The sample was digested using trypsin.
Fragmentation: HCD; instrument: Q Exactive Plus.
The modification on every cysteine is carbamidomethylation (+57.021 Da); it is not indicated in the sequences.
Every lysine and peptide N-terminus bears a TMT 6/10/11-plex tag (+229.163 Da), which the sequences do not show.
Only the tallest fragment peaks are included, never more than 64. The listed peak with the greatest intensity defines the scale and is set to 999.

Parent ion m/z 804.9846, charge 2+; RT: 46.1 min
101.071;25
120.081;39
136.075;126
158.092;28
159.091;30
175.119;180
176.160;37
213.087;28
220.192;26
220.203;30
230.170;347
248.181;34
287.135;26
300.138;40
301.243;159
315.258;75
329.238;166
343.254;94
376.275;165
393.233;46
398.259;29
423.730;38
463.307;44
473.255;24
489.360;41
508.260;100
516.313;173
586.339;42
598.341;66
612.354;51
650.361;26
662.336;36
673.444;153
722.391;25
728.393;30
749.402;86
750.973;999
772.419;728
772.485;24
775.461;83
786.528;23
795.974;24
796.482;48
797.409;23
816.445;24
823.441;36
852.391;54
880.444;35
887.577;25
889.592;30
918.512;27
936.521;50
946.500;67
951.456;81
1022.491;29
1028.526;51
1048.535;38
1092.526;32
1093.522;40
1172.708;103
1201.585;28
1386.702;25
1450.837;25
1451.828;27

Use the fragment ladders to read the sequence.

Taking the precursor at m/z 804.9846 with its charge of 2+, we get a neutral mass of 1607.955 Da.

y ions read from the C-terminal end; the starting point is water plus a proton (19.018):
y1 376.275: +357.257 = K(+229.16)
y2 463.307: +87.032 = S
y4 673.444: +210.137 = a mass that would fit L/I + P
y5 786.528: +113.084 = L/I
y6 887.577: +101.049 = T
Final y -> MH+: 721.38 = an unread stretch

From a start of one proton (1.007), the b ions read from the N-terminal end:
b1 393.233: +392.226 = Y with the terminal +229.16
b2 508.260: +115.027 = D
b4 722.391: +214.131 = a mass that would fit L/I + T
b5 823.441: +101.050 = T
b6 936.521: +113.080 = L/I

That gives YD[214.131 Da]TL[210.137 Da]SK; these steps do not settle the rest. Leu and Ile weigh the same, so both are written L.

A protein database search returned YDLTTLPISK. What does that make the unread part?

214.131 = LT (calculated 214.132)
210.137 = PI (calculated 210.137)
The peptide's calculated mass is 1607.954 Da.

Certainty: very high
Identified fragments:
136.075 → imm. Y
230.170 → whole tag
376.275 → y1
393.233 → b1
463.307 → y2
508.260 → b2
673.444 → y4
722.391 → b4
786.528 → y5
795.974 → precursor-H2O²⁺
823.441 → b5
887.577 → y6
918.512 → b6-H2O
936.521 → b6